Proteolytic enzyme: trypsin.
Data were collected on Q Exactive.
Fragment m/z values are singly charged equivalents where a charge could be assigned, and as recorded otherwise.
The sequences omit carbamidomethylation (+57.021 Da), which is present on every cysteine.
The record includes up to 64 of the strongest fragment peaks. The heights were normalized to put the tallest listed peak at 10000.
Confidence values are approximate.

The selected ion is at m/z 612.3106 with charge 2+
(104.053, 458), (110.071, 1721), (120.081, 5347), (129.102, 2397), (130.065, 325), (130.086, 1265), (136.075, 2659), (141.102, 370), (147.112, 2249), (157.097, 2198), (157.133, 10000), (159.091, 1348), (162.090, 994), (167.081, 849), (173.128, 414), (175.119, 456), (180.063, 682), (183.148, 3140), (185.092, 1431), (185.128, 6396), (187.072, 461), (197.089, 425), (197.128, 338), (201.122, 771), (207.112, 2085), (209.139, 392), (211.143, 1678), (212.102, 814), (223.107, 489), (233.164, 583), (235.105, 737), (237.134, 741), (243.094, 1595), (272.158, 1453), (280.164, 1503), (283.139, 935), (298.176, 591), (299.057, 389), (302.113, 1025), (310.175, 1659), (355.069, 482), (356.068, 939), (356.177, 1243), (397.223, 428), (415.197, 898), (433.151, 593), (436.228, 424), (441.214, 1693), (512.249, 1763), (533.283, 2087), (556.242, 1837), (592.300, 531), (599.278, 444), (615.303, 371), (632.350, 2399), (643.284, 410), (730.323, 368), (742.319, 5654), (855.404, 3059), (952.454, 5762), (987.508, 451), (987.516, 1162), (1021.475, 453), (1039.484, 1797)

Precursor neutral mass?
By the relation M = (m/z − 1.00728) × 2, M is 1222.607 Da.

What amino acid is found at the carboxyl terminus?
K (lysine).

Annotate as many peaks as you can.
147.112 = y1 +K; 310.175 = y2 +Y; 441.214 = y3 +M; 556.242 = y4 +D; 742.319 = y5 +W; 855.404 = y6 +L; 952.454 = y7 +P; 1039.484 = y8 +S; 185.128 = b2 +AL; 272.158 = b3 +S; 129.102 = y1-H2O; 130.086 = y1-NH3; 1021.475 = y8-H2O; 157.133 = a2; 157.097 = internal SP-CO; 167.081 = internal SP-H2O; 173.128 = internal LS-CO; 183.148 = internal PL-CO; 185.092 = internal SP; 201.122 = internal LS; 211.143 = internal PL; 280.164 = internal LSP-H2O; 298.176 = internal LSP; 302.113 = internal WD; 397.223 = internal PLW; 415.197 = internal LWD; 433.151 = internal WDM; 512.249 = internal PLWD; 643.284 = internal PLWDM; 104.053 = imm(M); 136.075 = imm(Y); 159.091 = imm(W)

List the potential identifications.
ALSPLWDMYK
Est. probability: 0.99